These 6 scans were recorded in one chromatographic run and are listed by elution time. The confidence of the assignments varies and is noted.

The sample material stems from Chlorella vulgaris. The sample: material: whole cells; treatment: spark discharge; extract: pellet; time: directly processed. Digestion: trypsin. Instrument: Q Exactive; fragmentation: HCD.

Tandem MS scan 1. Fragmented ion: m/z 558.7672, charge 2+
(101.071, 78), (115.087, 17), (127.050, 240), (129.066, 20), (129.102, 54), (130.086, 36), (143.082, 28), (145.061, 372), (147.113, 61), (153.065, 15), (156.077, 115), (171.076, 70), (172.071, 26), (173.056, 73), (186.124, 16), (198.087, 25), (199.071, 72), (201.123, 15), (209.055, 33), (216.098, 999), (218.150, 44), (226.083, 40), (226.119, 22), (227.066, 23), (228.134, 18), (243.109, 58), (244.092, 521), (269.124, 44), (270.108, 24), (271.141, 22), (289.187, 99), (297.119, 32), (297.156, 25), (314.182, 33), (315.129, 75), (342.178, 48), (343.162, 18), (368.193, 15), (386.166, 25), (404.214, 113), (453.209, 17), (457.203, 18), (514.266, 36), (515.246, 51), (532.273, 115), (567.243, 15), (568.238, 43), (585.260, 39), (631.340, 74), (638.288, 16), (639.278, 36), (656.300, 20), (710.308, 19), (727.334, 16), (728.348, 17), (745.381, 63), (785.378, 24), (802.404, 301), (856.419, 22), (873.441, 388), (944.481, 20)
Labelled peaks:
y1+ +K: 147.113
y2+ +A: 218.150
y3+ +A: 289.187
y4+ +D: 404.214
y5+ +Q: 532.273
y6+ +V: 631.340
y7+ +N: 745.381
y8+ +G: 802.404
y9+ +A: 873.441
y10+ +A: 944.481
b1+ +[+57.0215]-D: 173.056
b2+ +A: 244.092
b3+ +A: 315.129
b6+ +GNV: 585.260
y1-H2O+: 129.102
y1-NH3+: 130.086
y2-NH3+: 201.123
y5-H2O+: 514.266
y5-NH3+: 515.246
y8-NH3+: 785.378
y9-NH3+: 856.419
b2-H2O+: 226.083
b3-H2O+: 297.119
b6-NH3+: 568.238
a1+: 145.061
a2+: 216.098
internal AA-CO: 115.087
internal AG: 129.066
internal AA: 143.082
internal GN: 172.071
internal VQ: 228.134
internal AGN: 243.109
internal GNV: 271.141
internal NVQ: 342.178
internal VQD: 343.162
internal QDAA: 386.166
internal NVQD: 457.203
imm Q: 101.071
Sequences that fit: {"[+57.0215]-DAAGNVQDAAK": "55%", "D[+57.0215]AAGNVQDAAK": "35%"}

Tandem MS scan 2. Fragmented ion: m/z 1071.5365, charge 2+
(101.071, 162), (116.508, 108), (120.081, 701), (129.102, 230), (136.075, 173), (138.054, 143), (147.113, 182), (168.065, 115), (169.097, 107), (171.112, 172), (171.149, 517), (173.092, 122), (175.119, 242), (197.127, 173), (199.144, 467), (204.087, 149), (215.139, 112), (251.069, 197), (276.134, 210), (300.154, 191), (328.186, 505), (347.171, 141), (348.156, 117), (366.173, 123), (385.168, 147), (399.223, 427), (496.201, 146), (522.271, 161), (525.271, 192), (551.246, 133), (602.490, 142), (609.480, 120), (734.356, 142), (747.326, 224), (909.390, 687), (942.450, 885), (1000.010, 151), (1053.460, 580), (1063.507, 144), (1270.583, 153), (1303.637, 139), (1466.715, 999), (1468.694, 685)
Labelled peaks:
y1+ +K: 147.113
y8+: 942.450
y11+ +AEQ: 1270.583
y13+ +PV: 1466.715
b2+ +VV: 199.144
b3+ +E: 328.186
b4+ +A: 399.223
y1-H2O+: 129.102
a2+: 171.149
internal VA: 171.112
internal TA: 173.092
internal PV: 197.127
internal FQ: 276.134
internal VEA: 300.154
internal AFQ: 347.171
internal EAF: 348.156
imm Q: 101.071
imm F: 120.081
imm Y: 136.075
Sequences that fit: {"VVEAFQPVAEQPTADYFTK picked at isotope +2": "90%"}

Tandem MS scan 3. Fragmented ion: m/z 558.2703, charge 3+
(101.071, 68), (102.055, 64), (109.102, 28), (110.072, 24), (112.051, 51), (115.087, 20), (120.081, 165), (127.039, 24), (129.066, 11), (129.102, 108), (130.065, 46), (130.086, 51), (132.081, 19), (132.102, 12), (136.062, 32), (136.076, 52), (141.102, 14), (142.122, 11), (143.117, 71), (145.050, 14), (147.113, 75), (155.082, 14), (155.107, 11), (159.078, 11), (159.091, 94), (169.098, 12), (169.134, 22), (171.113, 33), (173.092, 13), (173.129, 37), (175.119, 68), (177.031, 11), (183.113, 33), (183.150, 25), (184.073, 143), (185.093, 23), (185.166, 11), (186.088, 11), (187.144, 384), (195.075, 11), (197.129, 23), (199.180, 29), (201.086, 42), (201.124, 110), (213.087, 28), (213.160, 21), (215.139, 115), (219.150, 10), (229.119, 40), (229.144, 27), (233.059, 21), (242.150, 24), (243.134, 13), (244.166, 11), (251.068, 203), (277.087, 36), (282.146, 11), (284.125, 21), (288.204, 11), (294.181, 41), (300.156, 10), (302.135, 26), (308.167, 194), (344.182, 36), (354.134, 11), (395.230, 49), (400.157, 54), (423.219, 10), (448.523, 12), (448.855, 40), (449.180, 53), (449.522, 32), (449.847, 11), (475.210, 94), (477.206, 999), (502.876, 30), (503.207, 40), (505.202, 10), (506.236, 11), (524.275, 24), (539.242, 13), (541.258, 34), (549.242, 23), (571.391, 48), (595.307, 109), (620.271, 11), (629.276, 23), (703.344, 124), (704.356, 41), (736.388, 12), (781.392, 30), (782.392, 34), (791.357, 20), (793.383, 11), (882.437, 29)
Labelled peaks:
y1+ +K: 147.113
y2+ +F: 294.181
y3+ +T: 395.230
y4+ +E: 524.275
y5+ +A: 595.307
y6+ +W: 781.392
y7+ +T: 882.437
b2+ +TL: 215.139
b3+ +E: 344.182
y1-H2O+: 129.102
y1-NH3+: 130.086
y8-H2O++: 506.236
b2-H2O+: 197.129
a2+: 187.144
internal EVA-H2O: 282.146
internal AET-H2O: 284.125
internal EVA: 300.156
internal AET: 302.135
imm E: 102.055
imm F: 120.081
imm W: 159.091
y6+ isotope: 782.392
Sequences that fit: {"TLEVAEM[+15.9949]TWAETFK picked at isotope +1": "99%"}

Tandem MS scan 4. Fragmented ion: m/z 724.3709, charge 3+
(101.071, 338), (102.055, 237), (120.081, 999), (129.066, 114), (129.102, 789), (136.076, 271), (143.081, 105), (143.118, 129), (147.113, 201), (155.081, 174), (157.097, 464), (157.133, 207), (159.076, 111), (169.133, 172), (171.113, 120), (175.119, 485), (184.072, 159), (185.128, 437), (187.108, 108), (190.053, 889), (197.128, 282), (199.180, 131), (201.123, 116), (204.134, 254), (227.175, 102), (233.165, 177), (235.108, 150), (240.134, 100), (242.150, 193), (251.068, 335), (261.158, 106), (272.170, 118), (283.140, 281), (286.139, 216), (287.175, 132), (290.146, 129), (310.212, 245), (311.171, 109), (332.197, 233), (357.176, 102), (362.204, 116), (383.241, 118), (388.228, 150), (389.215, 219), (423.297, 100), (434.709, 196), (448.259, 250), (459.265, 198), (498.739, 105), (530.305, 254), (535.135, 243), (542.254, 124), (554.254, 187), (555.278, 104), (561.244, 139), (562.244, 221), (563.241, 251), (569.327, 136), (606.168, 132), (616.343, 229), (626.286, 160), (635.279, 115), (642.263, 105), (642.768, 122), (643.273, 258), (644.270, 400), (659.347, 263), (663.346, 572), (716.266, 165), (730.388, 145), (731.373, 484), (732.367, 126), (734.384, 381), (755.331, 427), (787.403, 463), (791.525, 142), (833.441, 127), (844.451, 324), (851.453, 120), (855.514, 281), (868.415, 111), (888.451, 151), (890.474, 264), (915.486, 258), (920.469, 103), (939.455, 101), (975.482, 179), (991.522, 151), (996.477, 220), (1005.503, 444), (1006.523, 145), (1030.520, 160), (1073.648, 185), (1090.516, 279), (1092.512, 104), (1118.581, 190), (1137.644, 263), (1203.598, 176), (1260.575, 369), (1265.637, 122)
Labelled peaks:
y1+ +K: 147.113
y2+ +G: 204.134
y4+ +SA: 362.204
y7+ +PGF: 663.346
y8+ +A: 734.384
y9+ +V: 833.441
y11+ +AS: 991.522
b6+: 626.286
b7+ +E: 755.331
b8+ +L: 868.415
b9+ +Q: 996.477
y1-H2O+: 129.102
y2-NH3+: 187.108
imm Q: 101.071
imm E: 102.055
imm F: 120.081
Sequences that fit: {"[+57.0215]-NPQTGAELQIAASVAPGFSAGK": "65%"}

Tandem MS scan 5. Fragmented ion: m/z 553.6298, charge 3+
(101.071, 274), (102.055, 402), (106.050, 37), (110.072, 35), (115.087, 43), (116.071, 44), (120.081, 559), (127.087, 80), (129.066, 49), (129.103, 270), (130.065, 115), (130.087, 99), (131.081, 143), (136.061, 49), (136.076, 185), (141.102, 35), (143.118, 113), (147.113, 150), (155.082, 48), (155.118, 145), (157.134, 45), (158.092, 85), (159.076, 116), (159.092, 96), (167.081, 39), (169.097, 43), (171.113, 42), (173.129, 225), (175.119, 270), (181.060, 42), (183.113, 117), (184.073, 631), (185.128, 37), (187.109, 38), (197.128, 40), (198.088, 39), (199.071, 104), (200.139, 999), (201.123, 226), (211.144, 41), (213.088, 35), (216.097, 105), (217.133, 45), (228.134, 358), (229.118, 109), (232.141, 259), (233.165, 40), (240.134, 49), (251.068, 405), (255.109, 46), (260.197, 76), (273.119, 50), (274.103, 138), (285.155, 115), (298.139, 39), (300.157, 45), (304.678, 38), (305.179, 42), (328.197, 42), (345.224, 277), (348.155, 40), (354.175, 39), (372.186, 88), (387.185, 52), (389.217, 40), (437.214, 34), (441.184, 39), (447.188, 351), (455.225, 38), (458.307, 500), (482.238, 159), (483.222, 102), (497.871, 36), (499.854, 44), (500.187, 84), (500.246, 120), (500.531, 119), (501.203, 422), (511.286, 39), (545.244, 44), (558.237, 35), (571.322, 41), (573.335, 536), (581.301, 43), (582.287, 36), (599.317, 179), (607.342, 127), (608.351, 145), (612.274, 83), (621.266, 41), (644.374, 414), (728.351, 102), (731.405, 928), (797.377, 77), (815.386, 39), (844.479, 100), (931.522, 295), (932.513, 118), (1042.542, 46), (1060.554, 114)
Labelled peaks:
y1+ +R: 175.119
y2+ +G: 232.141
y3+ +L: 345.224
y4+ +I: 458.307
y5+ +D: 573.335
y6+ +A: 644.374
y7+ +S: 731.405
y8+ +L: 844.479
y9+ +S: 931.522
y10+ +E: 1060.554
b2+ +[+57.0215]-GL: 228.134
b3+ +G: 285.155
b4+ +S: 372.186
b5+ +Q: 500.246
b6+ +V: 599.317
b7+ +E: 728.351
b8+ +S: 815.386
y1-NH3+: 158.092
y3-NH3+: 328.197
y10-H2O+: 1042.542
y11-H2O++: 571.322
b4-H2O+: 354.175
b5-H2O+: 482.238
b5-NH3+: 483.222
b6-H2O+: 581.301
b6-NH3+: 582.287
b8-H2O+: 797.377
a2+: 200.139
internal SA-CO: 131.081
internal LG-CO: 143.118
internal SA: 159.076
internal LG: 171.113
internal SL-CO: 173.129
internal SL-H2O: 183.113
internal SQ-H2O: 198.088
internal SL: 201.123
internal SQ: 216.097
internal VE: 229.118
internal GSQ-H2O: 255.109
internal GSQ: 273.119
internal SAD: 274.103
internal ADI: 300.157
internal LSAD: 387.185
imm Q: 101.071
imm E: 102.055
Sequences that fit: {"[+57.0215]-GLGSQVESLSADILGR": "55%"}

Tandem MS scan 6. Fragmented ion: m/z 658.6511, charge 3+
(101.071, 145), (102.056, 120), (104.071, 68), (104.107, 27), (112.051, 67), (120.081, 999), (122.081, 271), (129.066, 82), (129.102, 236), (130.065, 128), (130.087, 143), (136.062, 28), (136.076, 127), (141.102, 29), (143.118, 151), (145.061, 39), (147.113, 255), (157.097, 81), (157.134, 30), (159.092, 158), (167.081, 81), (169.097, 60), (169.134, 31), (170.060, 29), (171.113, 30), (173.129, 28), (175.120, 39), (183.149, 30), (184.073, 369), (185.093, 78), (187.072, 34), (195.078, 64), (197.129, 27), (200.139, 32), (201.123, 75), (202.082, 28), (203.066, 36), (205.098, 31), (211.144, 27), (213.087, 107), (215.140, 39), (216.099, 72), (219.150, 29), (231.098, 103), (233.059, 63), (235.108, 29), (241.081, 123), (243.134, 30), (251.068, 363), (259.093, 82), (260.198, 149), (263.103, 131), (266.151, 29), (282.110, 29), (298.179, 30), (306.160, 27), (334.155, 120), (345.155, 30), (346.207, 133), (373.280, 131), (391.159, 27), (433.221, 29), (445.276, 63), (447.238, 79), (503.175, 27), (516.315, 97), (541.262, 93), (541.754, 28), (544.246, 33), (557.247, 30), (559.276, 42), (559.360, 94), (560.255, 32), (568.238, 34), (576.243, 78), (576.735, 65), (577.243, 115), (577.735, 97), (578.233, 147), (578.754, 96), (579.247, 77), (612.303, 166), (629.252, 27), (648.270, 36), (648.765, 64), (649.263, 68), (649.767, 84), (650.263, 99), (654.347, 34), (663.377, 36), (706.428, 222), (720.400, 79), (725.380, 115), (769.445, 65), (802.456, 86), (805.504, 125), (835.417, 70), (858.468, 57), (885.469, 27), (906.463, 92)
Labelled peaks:
y1+ +K: 147.113
y2+ +L: 260.198
y3+ +L: 373.280
y4+ +W: 559.360
y5+ +F: 706.428
y6+ +V: 805.504
b2+ +EE: 259.093
y1-H2O+: 129.102
y1-NH3+: 130.087
b2-H2O+: 241.081
b4-H2O+: 503.175
a1+: 102.056
a2+: 231.098
internal VFW: 433.221
internal FWL: 447.238
imm Q: 101.071
imm F: 120.081
imm W: 159.092
Sequences that fit: {"EEFDSNSGSSQVFWLLK picked at isotope +1": "90%"}